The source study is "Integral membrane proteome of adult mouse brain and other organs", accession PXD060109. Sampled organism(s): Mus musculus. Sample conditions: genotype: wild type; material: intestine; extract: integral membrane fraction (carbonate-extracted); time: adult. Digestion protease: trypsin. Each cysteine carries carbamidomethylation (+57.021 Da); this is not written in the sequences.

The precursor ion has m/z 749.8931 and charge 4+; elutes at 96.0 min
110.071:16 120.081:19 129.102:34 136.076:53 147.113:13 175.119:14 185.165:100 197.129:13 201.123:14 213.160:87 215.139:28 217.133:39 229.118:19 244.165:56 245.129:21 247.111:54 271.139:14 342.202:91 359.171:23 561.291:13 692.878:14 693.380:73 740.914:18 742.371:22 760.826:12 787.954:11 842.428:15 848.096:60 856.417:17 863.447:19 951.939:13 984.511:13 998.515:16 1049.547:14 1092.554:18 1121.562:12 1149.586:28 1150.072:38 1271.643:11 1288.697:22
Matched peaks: y1 (147.113), y2 (244.165), y7 (742.371), y8 (856.417), y9 (984.511), y10 (1121.562), y10 2+ (561.291), y17 2+ (998.515), y19 2+ (1092.554), y20 2+ (1149.586), y22 2+ (1271.643), y22 3+ (848.096), b2 (213.160), b3 (342.202), y1-H2O (129.102), a2 (185.165), VE-CO internal (201.123), PF-CO internal (217.133), VE internal (229.118), PF internal (245.129), PFN internal (359.171), imm H (110.071), imm F (120.081), imm Y (136.076)
Peptide matches:
* IVEIPFNSTNKYQLS[+27.9949]IHKNPNASEPK: 0.40
* IVEIPFNSTNK[+27.9949]YQLSIHKNPNASEPK: 0.25
* IVEIPFNS[+27.9949]TNKYQLSIHKNPNASEPK: 0.15
* IVEIPFNST[+27.9949]NKYQLSIHKNPNASEPK: 0.10
The doubt is over which residue is modified.
Protein match: Sodium/potassium-transporting ATPase subunit alpha-1 (Atp1a1, Q8VDN2)
Neutral mass: 2995.543 Da